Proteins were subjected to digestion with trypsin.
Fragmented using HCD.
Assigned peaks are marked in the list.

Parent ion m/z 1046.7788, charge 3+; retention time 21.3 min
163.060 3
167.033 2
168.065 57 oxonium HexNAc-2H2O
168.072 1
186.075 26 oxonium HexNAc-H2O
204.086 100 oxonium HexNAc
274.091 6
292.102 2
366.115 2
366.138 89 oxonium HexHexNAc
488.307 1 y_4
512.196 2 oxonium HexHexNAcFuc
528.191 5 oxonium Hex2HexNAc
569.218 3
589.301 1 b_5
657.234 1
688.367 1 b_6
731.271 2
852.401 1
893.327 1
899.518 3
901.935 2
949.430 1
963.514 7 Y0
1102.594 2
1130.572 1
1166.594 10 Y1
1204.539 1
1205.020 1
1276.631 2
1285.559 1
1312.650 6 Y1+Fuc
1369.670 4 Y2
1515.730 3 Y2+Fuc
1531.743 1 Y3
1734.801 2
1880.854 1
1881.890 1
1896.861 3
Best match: NM[+15.9949]TLLVEK plus an N-glycan near 2175 Da; its composition is open
Est. probability: 90%
Measured neutral mass: 3137.315 Da